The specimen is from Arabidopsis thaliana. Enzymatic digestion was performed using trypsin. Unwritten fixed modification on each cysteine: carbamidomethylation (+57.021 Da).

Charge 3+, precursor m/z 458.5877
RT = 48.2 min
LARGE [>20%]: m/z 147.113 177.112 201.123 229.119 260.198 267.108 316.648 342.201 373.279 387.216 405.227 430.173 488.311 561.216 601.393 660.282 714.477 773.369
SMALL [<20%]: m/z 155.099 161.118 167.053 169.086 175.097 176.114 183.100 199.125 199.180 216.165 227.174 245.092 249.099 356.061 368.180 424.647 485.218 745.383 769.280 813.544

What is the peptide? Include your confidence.
YEHMVLLDLIK
Certainty: 0.99

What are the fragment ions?
147.113 y1, 260.198 y2, 373.279 y3, 488.311 y4, 601.393 y5, 714.477 y6, 813.544 y7, 430.173 b3, 561.216 b4, 660.282 b5, 773.369 b6, 199.180 internal-LL-CO, 201.123 internal-LD-CO, 227.174 internal-LL, 229.119 internal-LD, 249.099 internal-EH-H2O, 267.108 internal-EH, 342.201 internal-LLD

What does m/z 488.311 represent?
The peak at m/z 488.311 is y4: the last 4 residues (DLIK), charge 1+.